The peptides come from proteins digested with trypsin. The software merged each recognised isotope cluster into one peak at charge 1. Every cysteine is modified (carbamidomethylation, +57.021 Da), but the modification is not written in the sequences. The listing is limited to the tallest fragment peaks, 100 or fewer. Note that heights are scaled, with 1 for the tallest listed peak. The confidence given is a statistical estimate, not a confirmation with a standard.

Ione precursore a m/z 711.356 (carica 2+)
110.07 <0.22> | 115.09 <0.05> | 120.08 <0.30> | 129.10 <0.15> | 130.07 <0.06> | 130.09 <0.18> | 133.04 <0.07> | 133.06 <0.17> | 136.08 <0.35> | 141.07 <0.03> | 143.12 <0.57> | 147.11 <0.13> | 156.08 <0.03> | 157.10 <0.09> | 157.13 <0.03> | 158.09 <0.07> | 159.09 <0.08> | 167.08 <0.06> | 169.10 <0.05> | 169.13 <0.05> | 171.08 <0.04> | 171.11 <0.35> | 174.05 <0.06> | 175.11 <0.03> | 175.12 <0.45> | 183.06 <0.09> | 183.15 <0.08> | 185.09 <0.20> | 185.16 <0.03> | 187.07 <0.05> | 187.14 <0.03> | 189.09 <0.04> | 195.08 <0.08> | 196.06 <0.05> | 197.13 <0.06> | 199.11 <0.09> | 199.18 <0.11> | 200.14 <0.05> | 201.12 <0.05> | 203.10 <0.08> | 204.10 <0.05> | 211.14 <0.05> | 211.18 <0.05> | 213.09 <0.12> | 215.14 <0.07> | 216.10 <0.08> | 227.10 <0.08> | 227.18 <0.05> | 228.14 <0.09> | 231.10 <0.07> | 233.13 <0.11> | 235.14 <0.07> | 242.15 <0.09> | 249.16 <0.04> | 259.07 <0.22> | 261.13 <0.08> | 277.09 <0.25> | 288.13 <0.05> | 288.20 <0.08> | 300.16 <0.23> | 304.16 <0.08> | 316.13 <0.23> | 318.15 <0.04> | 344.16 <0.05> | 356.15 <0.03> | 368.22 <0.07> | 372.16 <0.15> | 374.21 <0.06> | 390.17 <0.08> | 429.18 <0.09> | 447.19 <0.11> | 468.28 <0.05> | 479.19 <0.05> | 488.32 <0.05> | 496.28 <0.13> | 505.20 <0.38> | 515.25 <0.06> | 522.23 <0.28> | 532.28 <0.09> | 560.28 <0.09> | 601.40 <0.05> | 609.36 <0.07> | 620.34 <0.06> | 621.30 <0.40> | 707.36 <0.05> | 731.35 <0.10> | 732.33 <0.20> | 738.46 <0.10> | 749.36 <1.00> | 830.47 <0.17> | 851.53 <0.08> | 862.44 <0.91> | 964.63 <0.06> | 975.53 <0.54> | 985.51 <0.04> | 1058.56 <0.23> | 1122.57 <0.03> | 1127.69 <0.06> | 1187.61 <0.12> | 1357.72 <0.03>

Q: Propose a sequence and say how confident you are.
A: GLEM[+15.9949]LIQVW[+31.9898]ER (very likely, 90%)

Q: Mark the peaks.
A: {"143.12": "a2", "158.09": "y1-17", "159.09": "immonium W", "171.11": "b2", "175.12": "y1", "199.18": "LI-28 internal", "200.14": "QV-28 internal", "227.18": "LI internal", "228.14": "QV internal", "233.13": "M[+15.9949]L-28 internal", "242.15": "IQ internal", "259.07": "EM[+15.9949]-18 internal", "261.13": "M[+15.9949]L internal", "277.09": "EM[+15.9949] internal", "300.16": "b3", "304.16": "y2", "318.15": "VW[+31.9898] internal", "372.16": "LEM[+15.9949]-18 internal", "374.21": "M[+15.9949]LI internal", "390.17": "LEM[+15.9949] internal", "429.18": "b4-18", "447.19": "b4", "496.28": "b5-64", "505.20": "y3-17", "522.23": "y3", "532.28": "a5", "560.28": "b5", "609.36": "b6-64", "621.30": "y4", "731.35": "y5-18", "732.33": "y5-17", "749.36": "y5", "862.44": "y6", "975.53": "y7", "1058.56": "y8-64", "1122.57": "y8", "1187.61": "y9-64"}